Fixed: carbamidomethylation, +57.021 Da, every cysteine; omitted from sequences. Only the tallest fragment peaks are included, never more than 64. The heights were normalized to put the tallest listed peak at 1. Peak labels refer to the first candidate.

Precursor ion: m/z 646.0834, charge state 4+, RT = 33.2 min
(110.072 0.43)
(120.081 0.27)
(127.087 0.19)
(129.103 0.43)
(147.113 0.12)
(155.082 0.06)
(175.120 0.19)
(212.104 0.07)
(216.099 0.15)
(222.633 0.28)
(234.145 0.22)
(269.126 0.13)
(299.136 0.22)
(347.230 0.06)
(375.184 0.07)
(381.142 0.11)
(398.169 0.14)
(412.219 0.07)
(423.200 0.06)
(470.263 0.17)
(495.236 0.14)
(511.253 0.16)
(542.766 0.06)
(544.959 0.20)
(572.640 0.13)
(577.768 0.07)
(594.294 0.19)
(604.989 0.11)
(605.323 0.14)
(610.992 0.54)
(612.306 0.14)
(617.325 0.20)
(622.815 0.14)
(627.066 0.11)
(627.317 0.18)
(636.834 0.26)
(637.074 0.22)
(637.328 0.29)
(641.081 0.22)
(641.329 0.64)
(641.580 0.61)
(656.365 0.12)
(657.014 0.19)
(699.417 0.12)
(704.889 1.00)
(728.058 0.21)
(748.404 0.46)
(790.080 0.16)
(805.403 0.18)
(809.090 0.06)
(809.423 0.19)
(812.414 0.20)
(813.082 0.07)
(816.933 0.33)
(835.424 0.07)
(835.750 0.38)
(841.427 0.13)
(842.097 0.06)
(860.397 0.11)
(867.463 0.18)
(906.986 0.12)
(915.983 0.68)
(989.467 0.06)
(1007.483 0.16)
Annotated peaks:
175.120: y1 +R
699.417: y6
656.365: y12^2+
704.889: y13^2+ +P
470.263: y13^3+
748.404: y14^2+ +S
816.933: y15^2+ +H
544.959: y15^3+
867.463: y16^2+ +T
915.983: y17^2+ +P
610.992: y17^3+
728.058: y20^3+ +LTH
790.080: y22^3+ +GE
809.090: y23^3+ +G
906.986: y17-H2O^2+
641.580: p-H2O^4+
127.087: int PG-CO
155.082: int PG
216.099: int QS
423.200: int PTHS
110.072: immonium H
Putative peptide: [Acetyl]-NGGELTHPTHSPGQSSPRPVISQR
Chance of being right: 90%
Mods: acetylation on the N-terminus; Explained intensity: 45%; From protein: Ubiquitin carboxyl-terminal hydrolase 42 (USP42, Q9H9J4); Taxon: Homo sapiens; Precursor neutral mass: 2580.304 Da

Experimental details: The sample was sourced from Homo sapiens. The sample: material: bladder tissue; method: LC-MS/MS, Q Exactive HF. The digesting enzyme was trypsin. The spectra were recorded with HCD fragmentation.